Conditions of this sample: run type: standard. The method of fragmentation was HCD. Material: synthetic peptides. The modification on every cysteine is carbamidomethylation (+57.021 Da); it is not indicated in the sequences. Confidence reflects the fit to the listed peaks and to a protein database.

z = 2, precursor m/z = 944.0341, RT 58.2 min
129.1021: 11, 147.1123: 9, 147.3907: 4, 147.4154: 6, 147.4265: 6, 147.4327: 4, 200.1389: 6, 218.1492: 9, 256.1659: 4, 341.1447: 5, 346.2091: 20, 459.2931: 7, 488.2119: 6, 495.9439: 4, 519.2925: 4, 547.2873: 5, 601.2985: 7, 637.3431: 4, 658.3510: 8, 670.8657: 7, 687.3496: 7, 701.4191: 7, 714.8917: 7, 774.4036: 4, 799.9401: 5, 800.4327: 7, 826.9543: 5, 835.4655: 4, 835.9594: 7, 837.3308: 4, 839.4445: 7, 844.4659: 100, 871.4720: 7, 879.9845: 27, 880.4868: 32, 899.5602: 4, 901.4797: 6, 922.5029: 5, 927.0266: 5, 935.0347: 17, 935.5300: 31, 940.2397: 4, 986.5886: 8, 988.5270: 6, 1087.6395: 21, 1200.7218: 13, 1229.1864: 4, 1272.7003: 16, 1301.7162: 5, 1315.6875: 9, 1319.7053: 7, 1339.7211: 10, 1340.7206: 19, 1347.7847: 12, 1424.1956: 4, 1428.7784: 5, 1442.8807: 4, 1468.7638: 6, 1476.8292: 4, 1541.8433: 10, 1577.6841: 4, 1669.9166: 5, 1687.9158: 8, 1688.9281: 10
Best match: KAPNEFLTSVVELIGAAK
Probability: 99%
Measured neutral mass: 1886.054 Da
Marked peaks:
129.1021: 11 y1-H2O, 147.1123: 9 y1, 147.3907: 4 unassigned, 147.4154: 6 unassigned, 147.4265: 6 unassigned, 147.4327: 4 unassigned, 200.1389: 6 b2, 218.1492: 9 y2, 256.1659: 4 unassigned, 341.1447: 5 PNE internal, 346.2091: 20 y4, 459.2931: 7 y5, 488.2119: 6 PNEF internal, 495.9439: 4 unassigned, 519.2925: 4 unassigned, 547.2873: 5 unassigned, 601.2985: 7 PNEFL internal, 637.3431: 4 unassigned, 658.3510: 8 b12++, 670.8657: 7 unassigned, 687.3496: 7 b6, 701.4191: 7 y7, 714.8917: 7 b13++, 774.4036: 4 unassigned, 799.9401: 5 b15++, 800.4327: 7 b7, 826.9543: 5 b16-NH3++, 835.4655: 4 b16++, 835.9594: 7 y16-NH3++, 837.3308: 4 unassigned, 839.4445: 7 unassigned, 844.4659: 100 y16++, 871.4720: 7 y17-NH3++, 879.9845: 27 y17++, 880.4868: 32 y17++ iso1, 899.5602: 4 y9, 901.4797: 6 b8, 922.5029: 5 unassigned, 927.0266: 5 unassigned, 935.0347: 17 prec-H2O++, 935.5300: 31 prec-NH3++, 940.2397: 4 unassigned, 986.5886: 8 y10, 988.5270: 6 b9, 1087.6395: 21 y11, 1200.7218: 13 y12, 1229.1864: 4 unassigned, 1272.7003: 16 unassigned, 1301.7162: 5 unassigned, 1315.6875: 9 b12, 1319.7053: 7 unassigned, 1339.7211: 10 unassigned, 1340.7206: 19 unassigned, 1347.7847: 12 y13, 1424.1956: 4 unassigned, 1428.7784: 5 b13, 1442.8807: 4 unassigned, 1468.7638: 6 unassigned, 1476.8292: 4 y14, 1541.8433: 10 b14, 1577.6841: 4 unassigned, 1669.9166: 5 b16, 1687.9158: 8 y16, 1688.9281: 10 y16 iso1